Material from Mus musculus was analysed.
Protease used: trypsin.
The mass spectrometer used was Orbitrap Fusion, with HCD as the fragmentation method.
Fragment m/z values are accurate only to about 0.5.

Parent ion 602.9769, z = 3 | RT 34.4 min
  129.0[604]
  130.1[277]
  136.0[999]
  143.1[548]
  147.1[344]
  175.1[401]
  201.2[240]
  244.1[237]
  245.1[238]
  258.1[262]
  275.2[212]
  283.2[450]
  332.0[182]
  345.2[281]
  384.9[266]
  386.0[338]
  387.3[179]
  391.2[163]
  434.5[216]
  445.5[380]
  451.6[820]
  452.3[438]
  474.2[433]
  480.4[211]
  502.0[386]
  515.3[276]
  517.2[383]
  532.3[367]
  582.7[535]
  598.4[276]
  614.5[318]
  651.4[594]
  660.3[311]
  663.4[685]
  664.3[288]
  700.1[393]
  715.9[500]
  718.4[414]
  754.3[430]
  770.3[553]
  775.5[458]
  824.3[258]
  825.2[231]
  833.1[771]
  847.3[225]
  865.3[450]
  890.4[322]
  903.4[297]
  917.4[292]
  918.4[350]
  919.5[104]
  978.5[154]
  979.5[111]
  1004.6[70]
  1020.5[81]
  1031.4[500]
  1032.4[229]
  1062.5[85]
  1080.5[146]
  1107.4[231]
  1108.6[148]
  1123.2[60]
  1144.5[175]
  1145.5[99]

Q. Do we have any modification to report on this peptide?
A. Nope.

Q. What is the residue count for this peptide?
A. 15 residues long.

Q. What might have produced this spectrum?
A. AADLRQDFNLMEQKK (0.99)

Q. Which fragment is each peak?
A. 129.0: y1-H2O, 143.1: b2, 147.1: y1, 258.1: b3 or y2-NH3, 275.2: y2, 386.0: b7++, 515.3: y4-NH3, 532.3: y4, 663.4: y5, 664.3: y5 isotope, 770.3: b7, 775.5: y12++, 833.1: y13++, 890.4: y7, 917.4: b8, 1020.5: y8-NH3, 1031.4: b9, 1032.4: b9 isotope, 1144.5: b10, 1145.5: b10 isotope

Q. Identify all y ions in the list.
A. y1, y2, y4, y5, y7, y12 and y13.

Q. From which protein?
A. Beta-adducin (Add2, Q9QYB8), residues 38 to 52.